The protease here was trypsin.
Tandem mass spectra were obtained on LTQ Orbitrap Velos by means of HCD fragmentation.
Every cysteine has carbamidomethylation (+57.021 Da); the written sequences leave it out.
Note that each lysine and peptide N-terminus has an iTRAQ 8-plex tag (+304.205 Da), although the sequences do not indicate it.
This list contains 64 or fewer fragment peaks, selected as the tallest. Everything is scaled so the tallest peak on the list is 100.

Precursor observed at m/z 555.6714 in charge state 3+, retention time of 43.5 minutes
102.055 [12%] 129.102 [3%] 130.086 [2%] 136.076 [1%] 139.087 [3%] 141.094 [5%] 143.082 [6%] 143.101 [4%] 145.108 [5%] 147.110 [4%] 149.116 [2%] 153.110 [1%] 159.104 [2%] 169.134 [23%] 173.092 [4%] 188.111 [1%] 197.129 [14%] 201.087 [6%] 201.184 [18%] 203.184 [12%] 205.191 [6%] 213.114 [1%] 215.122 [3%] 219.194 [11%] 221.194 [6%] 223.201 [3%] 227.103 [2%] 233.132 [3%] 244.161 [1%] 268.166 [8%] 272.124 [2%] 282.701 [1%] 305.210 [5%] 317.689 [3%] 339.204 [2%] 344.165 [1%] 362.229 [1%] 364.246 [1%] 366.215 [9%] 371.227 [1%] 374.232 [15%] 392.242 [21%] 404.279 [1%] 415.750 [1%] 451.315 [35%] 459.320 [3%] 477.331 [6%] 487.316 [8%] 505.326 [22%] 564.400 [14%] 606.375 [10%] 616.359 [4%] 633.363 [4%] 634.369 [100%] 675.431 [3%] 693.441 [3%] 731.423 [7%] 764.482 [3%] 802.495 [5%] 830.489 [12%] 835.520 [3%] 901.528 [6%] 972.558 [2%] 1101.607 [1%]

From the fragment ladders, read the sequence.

Taking the precursor at m/z 555.6714 with its charge of 3+, we get a neutral mass of 1663.992 Da.

y ladder as read from the C-terminus, with water plus a proton (19.018) as the base:
y1 451.315: +432.297 = K(+304.21)
y2 564.400: +113.085 = L/I
y3 693.441: +129.041 = E
y4 764.482: +71.041 = A
y5 835.520: +71.038 = A
The last y ion falls 829.48 short of MH+, which corresponds to a gap, left open

Here is the b series, read from the N-terminus and starting from a proton (1.007):
b1 392.242: +391.235 = S with the terminal +304.21
b2 505.326: +113.084 = L/I
b3 634.369: +129.043 = E
b4 731.423: +97.054 = P
b5 830.489: +99.066 = V
b6 901.528: +71.039 = A
b7 972.558: +71.030 = A
b8 1101.607: +129.049 = E
From the last b ion to the whole peptide (MH+ - H2O): 545.38 = a gap, perhaps K(+304.21) + L/I

The peptide comes out as SLEPVAAELK, calculated mass 1663.997 Da. The ladders do not distinguish L from I.

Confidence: 99%
Annotation: immonium E at 102.06 | int. AA at 143.08 | int. PV-28 at 169.13 | int. AE-28 at 173.09 | int. PV at 197.13 | int. AE at 201.09 | int. EP at 227.10 | int. PVA at 268.17 | int. AAE at 272.12 | y2(2+) at 282.70 | cleaved tag at 305.21 | int. PVAA at 339.20 | a1 at 364.25 | y4-17(2+) at 374.23 | b1 at 392.24 | y1 at 451.32 | a2 at 477.33 | b2-18 at 487.32 | b2 at 505.33 | y2 at 564.40 | a3 at 606.38 | b3-18 at 616.36 | b3 at 634.37 | y3-18 at 675.43 | y3 at 693.44 | b4 at 731.42 | y4 at 764.48 | a5 at 802.50 | b5 at 830.49 | y5 at 835.52 | b6 at 901.53 | b7 at 972.56 | b8 at 1101.61